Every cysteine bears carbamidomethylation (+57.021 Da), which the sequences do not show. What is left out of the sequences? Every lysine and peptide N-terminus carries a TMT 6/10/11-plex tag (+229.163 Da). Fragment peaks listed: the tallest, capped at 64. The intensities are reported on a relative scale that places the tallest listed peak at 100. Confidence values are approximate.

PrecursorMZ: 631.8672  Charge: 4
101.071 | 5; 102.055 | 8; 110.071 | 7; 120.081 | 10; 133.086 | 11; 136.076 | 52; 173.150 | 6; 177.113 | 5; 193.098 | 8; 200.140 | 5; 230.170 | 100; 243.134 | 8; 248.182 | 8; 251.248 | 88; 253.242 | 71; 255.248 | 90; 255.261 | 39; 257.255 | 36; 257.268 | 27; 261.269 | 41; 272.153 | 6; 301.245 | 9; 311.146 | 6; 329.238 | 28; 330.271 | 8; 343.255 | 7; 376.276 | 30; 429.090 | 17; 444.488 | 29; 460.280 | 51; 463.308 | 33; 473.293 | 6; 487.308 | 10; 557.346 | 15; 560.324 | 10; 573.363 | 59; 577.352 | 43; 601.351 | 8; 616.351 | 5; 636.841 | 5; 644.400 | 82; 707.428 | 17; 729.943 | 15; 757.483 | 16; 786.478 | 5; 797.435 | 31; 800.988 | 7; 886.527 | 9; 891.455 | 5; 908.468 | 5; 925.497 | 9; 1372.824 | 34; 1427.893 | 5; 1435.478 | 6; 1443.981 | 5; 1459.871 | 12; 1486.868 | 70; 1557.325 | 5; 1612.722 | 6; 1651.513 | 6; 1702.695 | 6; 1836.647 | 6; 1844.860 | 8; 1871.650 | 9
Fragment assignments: 376.276 = y1 +K, 463.308 = y2 +S, 577.352 = y3 +N, 797.435 = y5 +GY, 925.497 = y6 +Q, 329.238 = b1 +V, 460.280 = b2 +M, 573.363 = b3 +I, 644.400 = b4 +A, 757.483 = b5 +L, 886.527 = b6 +E, 1372.824 = b8 +EK, 1486.868 = b9 +N, 560.324 = y3-NH3, 908.468 = y6-NH3, 301.245 = a1, 243.134 = int(LE), 487.308 = int(EK), 601.351 = int(EKN), 616.351 = int(EEK), 101.071 = immonium Q, 102.055 = immonium E, 136.076 = immonium Y, 230.170 = intact tag
Sequence: VMIALEEKNLQGYNSK 0.99
Chemical formula: C104[13C]12H193N24[15N]3O32S
Precursor mass error: +2.3 ppm
Intensity explained: 51%
Backbone bonds with an ion: 13 of 15
Measured neutral mass: 2523.440 Da
Stretches of unproven order: E7-K8, G12-Y13

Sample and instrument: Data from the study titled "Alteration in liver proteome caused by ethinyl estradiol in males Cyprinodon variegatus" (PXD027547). The specimen is from Cyprinodon variegatus. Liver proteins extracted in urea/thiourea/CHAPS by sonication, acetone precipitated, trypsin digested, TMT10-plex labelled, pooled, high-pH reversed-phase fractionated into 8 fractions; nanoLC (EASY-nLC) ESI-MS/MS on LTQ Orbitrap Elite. Sample conditions: run type: fraction series; material: liver; sex: male; TMT mix: 5 ethinyl estradiol 100 ng/L pools and 5 solvent control (DMSO) pools; time: 7 days exposure. Digestion enzyme: trypsin. Note that the instrument was LTQ Orbitrap Elite.